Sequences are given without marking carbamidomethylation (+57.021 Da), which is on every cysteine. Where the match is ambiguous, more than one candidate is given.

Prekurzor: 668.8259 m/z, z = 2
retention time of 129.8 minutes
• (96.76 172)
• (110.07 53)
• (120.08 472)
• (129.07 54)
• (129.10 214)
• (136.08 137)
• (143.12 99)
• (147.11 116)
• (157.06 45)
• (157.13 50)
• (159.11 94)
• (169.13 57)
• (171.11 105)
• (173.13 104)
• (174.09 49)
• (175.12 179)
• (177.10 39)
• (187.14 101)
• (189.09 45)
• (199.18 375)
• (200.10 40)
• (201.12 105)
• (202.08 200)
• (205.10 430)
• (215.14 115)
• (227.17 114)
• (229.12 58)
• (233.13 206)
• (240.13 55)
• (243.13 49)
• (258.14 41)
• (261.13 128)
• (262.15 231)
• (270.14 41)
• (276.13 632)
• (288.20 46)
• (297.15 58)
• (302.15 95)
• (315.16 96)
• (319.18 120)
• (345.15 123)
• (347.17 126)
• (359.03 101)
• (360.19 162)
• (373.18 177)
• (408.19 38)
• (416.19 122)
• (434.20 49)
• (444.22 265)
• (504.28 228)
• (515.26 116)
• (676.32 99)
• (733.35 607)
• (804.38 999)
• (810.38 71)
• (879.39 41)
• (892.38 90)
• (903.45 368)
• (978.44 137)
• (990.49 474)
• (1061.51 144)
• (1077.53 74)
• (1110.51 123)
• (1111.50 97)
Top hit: FGAASVAGGDLESR (firm)
Formula: C56H89N17O21; Theoretical neutral mass: 1335.6419 Da; Share of listed intensity explained: 63%; Backbone bonds with an ion: 10 of 13; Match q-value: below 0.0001; Source protein: SAP domain-containing protein (TRIADDRAFT_54088, B3RR28); Location: 203-216
Labelled peaks: 120.08 -> F immonium, 129.07 -> int. GA, 143.12 -> int. VA-CO, 171.11 -> int. VA, 175.12 -> y_1, 177.10 -> a_2, 200.10 -> int. GAA, 201.12 -> int. DL-CO, 205.10 -> b_2, 215.14 -> int. LE-CO, 229.12 -> int. DL, 240.13 -> int. ASV-H2O, 243.13 -> int. LE, 258.14 -> int. ASV, 262.15 -> y_2, 276.13 -> b_3, 315.16 -> int. SVAG, 319.18 -> a_4, 347.17 -> b_4, 373.18 -> y_3-H2O, 416.19 -> b_5-H2O, 434.20 -> b_5, 504.28 -> y_4, 515.26 -> b_6-H2O, 676.32 -> y_6, 733.35 -> y_7, 804.38 -> y_8, 903.45 -> y_9, 990.49 -> y_10, 1061.51 -> y_11

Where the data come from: The biological source of the sample is Trichoplax sp. H2. Experimental condition: material: whole animals. The peptides result from digestion with trypsin. MS2 spectra: HCD, acquired on Q Exactive.